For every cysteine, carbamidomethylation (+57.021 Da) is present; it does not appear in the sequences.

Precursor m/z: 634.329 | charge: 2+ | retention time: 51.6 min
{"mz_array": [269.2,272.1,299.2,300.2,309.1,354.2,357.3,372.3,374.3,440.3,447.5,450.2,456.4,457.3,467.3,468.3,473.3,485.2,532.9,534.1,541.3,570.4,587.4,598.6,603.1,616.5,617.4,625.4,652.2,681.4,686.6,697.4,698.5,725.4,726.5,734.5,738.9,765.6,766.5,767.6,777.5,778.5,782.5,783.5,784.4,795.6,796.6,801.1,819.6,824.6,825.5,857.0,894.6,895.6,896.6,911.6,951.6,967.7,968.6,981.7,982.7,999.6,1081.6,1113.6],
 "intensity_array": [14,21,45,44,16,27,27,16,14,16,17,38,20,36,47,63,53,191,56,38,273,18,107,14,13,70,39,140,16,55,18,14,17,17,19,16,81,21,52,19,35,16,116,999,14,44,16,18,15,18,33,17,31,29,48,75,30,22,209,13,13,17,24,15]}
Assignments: 473.3: y_4, 587.4: y_5 +N, 783.5: y_7 +PV, 911.6: y_8 +Q, 968.6: y_9 +G, 1081.6: y_10 +I, 541.3: y_10++, 300.2: b_3 +GEI, 357.3: b_4 +G, 485.2: b_5 +Q, 681.4: b_7 +PV, 795.6: b_8 +N, 765.6: y_7-H2O, 766.5: y_7-NH3, 894.6: y_8-NH3, 951.6: y_9-NH3, 467.3: b_5-H2O, 468.3: b_5-NH3, 777.5: b_8-H2O, 457.3: a_5, 625.4: precursor-H2O++, 767.6: y_7-NH3 iso1, 784.4: y_7 iso1, 796.6: b_8 iso1
Possible peptides: {"GEIGQPVNGFNK[Label:13C(6)15N(2)]": "99%"}
Mods: a heavy SILAC label on K12; Elemental formula: C49[13C]6H86N14[15N]2O18; Share of listed intensity explained: 71%

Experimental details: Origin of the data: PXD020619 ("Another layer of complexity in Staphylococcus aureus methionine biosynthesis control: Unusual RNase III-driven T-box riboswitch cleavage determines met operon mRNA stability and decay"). Species sampled: Staphylococcus aureus subsp. aureus str. Newman. Cleavage enzyme: trypsin. Fragmentation type: CID. Expect fragment mass errors of up to 0.5 m/z.